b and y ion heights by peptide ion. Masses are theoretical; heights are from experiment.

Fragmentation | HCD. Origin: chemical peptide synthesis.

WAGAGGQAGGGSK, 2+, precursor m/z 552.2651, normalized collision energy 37
> 147.113|38 <y1>
> 258.124|29 <b2>
> 291.166|24 <y3>
> 315.145|24 <b3>
> 348.188|18 <y4>
> 405.209|53 <y5>
> 476.246|50 <y6>
> 500.225|13 <b6>
> 661.326|18 <y8>
> 718.348|69 <y9>
> 789.385|24 <y10>
> 846.406|100 <y11>
> 917.444|63 <y12>

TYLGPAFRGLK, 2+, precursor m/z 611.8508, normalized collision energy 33
> 147.113|24 <y1>
> 260.197|4 <y2>
> 265.118|100 <b2>
> 317.218|3 <y3>
> 378.202|7 <b3>
> 394.742|33 <y7^2>
> 423.253|27 <y8^2>
> 435.224|5 <b4>
> 479.795|42 <y9^2>
> 532.277|3 <b5>
> 561.327|12 <y10^2>
> 603.314|8 <b6>
> 620.388|3 <y5>
> 691.425|6 <y6>
> 750.382|6 <b7>
> 788.478|51 <y7>
> 845.499|98 <y8>
> 958.583|54 <y9>
> 1076.589|4 <b10>

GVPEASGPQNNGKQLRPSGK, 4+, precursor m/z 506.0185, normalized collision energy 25
> 147.113|1 <y1>
> 157.097|7 <b2>
> 383.193|1 <b4>
> 388.219|1 <y4>
> 400.227|1 <y11^3>
> 454.230|1 <b5>
> 475.264|2 <y13^3>
> 485.793|2 <y9^2>
> 494.271|5 <y14^3>
> 523.281|8 <y15^3>
> 542.815|2 <y10^2>
> 546.961|21 <y16^3>
> 589.975|7 <y17^3>
> 599.836|7 <y11^2>
> 622.326|100 <y18^3>
> 655.348|1 <y19^3>
> 663.865|1 <y12^2>
> 712.392|3 <y13^2>
> 739.373|1 <b15^2>
> 740.903|4 <y14^2>
> 784.419|5 <y15^2>
> 819.937|9 <y16^2>
> 884.458|2 <y17^2>

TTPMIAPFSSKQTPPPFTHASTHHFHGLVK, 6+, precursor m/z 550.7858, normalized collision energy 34
> 147.113|68 <y1>
> 203.103|65 <b2>
> 246.181|33 <y2>
> 300.155|7 <b3>
> 359.265|6 <y3>
> 416.287|35 <y4>
> 419.240|38 <y7^2>
> 431.196|53 <b4>
> 457.574|17 <y12^3>
> 487.770|12 <y8^2>
> 491.257|13 <y13^3>
> 538.293|8 <y9^2>
> 540.279|12 <y14^3>
> 544.280|63 <b5>
> 553.346|39 <y5>
> 572.630|49 <y15^3>
> 581.809|16 <y10^2>
> 604.981|100 <y16^3>
> 615.317|16 <b6>
> 617.328|35 <y11^2>
> 637.332|57 <y17^3>
> 685.857|37 <y12^2>
> 700.414|39 <y6>
> 736.381|42 <y13^2>
> 742.373|9 <b21^3>
> 744.382|8 <b14^2>
> 809.916|17 <y14^2>
> 837.473|23 <y7>
> 858.442|91 <y15^2>
> 859.438|50 <b8>
> 906.968|93 <y16^2>
> 955.495|42 <y17^2>
> 974.532|9 <y8>
> 1006.018|7 <y18^2>
> 1075.580|8 <y9>
> 1162.612|13 <y10>
> 1233.649|8 <y11>

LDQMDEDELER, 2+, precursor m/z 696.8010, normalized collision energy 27
> 175.119|24 <y1>
> 229.118|26 <b2>
> 304.162|13 <y2>
> 357.177|57 <b3>
> 417.246|12 <y3>
> 546.288|15 <y4>
> 582.745|23 <y9^2>
> 661.315|37 <y5>
> 790.358|36 <y6>
> 905.385|100 <y7>
> 1036.425|77 <y8>
> 1164.484|21 <y9>
> 1279.511|16 <y10>

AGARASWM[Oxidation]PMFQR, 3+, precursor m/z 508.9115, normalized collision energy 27
> 129.066|1 <b2>
> 175.119|3 <y1>
> 303.178|1 <y2>
> 339.673|12 <y5^2>
> 350.680|6 <b7^2>
> 356.204|1 <b4>
> 413.191|2 <y6^2>
> 424.198|11 <b8^2>
> 427.241|1 <b5>
> 450.246|12 <y3>
> 472.724|1 <b9^2>
> 514.273|5 <b6>
> 581.286|7 <y4>
> 678.339|100 <y5>
> 698.834|1 <y11^2>
> 700.353|26 <b7>
> 727.345|2 <y12^2>
> 825.375|1 <y6>
> 847.388|9 <b8>

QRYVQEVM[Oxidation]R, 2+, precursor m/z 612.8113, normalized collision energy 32
> 175.119|77 <y1>
> 285.167|36 <b2>
> 322.154|5 <y2>
> 402.704|15 <b6^2>
> 421.223|35 <y3>
> 448.230|5 <b3>
> 452.238|5 <b7^2>
> 547.299|20 <b4>
> 550.265|18 <y4>
> 675.357|18 <b5>
> 678.324|26 <y5>
> 777.392|20 <y6>
> 804.400|100 <b6>
> 903.468|60 <b7>
> 940.456|41 <y7>
> 1050.504|17 <b8>

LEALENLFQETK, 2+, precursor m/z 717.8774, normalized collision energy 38
> 147.113|10 <y1>
> 243.134|100 <b2>
> 248.160|17 <y2>
> 314.171|49 <b3>
> 377.203|10 <y3>
> 505.262|18 <y4>
> 556.298|1 <b5>
> 652.330|31 <y5>
> 670.341|3 <b6>
> 765.414|10 <y6>
> 879.457|18 <y7>
> 1008.500|17 <y8>
> 1121.584|7 <y9>
> 1192.621|11 <y10>
> 1321.663|2 <y11>

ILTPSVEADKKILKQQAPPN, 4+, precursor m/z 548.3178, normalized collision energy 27
> 133.061|44 <y1>
> 227.175|49 <b2>
> 230.114|31 <y2>
> 327.166|55 <y3>
> 328.223|11 <b3>
> 398.203|3 <y4>
> 504.795|2 <y9^2>
> 589.332|6 <y16^3>
> 621.683|73 <y17^3>
> 632.890|6 <y11^2>
> 648.382|14 <b12^2>
> 655.365|100 <y18^3>
> 693.060|6 <y19^3>
> 782.416|6 <y7>
> 790.444|5 <y14^2>
> 839.978|5 <y15^2>
> 883.494|9 <y16^2>
> 932.020|13 <y17^2>

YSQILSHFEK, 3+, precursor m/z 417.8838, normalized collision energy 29
> 147.113|60 <y1>
> 251.103|24 <b2>
> 276.155|14 <y2>
> 280.645|7 <y4^2>
> 324.161|21 <y5^2>
> 380.703|18 <y6^2>
> 423.224|43 <y3>
> 437.245|11 <y7^2>
> 544.790|21 <y9^2>
> 560.283|33 <y4>
> 647.315|89 <y5>
> 760.399|100 <y6>
> 873.483|68 <y7>